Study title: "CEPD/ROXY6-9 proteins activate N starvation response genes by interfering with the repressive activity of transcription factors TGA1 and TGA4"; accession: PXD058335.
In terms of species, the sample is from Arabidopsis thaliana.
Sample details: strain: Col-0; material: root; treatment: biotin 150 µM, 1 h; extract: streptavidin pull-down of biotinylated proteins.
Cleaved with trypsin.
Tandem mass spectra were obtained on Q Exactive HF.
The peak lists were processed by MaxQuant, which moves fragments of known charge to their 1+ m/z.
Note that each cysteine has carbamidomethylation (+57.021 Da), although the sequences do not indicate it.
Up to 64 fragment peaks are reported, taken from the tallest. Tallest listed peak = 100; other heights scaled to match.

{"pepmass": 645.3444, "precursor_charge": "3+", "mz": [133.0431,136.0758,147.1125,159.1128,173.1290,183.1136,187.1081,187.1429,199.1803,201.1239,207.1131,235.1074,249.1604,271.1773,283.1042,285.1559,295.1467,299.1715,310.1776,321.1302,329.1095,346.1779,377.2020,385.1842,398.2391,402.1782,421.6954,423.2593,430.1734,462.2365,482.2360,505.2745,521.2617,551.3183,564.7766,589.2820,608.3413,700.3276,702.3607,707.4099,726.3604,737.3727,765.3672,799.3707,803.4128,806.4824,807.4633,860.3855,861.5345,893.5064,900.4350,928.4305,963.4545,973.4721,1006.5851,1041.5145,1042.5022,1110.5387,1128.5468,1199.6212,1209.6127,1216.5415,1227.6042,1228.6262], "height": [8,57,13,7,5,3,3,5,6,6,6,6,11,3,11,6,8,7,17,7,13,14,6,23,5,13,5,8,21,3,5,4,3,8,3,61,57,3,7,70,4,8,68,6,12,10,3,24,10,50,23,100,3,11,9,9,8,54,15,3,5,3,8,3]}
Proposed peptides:
#1 (fo)-AERPPWYLSVVGGALYK, probability 80%
Fragment annotation: 136.0758 imm Y | 147.1125 y1 | 159.1128 internal SV-CO | 173.1290 internal LS-CO | 183.1136 internal LS-H2O | 187.1081 internal SV | 201.1239 internal LS | 285.1559 internal VGGA | 299.1715 internal GGAL | 310.1776 y2 | 385.1842 b3 | 423.2593 y3 | 482.2360 b4 | 521.2617 b8++ | 551.3183 y5 | 564.7766 b9++ | 608.3413 y6 | 707.4099 y7 | 737.3727 a6 | 765.3672 b6 | 806.4824 y8 | 893.5064 y9 | 900.4350 a7 | 928.4305 b7 | 1006.5851 y10 | 1041.5145 b8 | 1110.5387 b9-H2O | 1128.5468 b9 | 1199.6212 a10 | 1209.6127 b10-H2O | 1227.6042 b10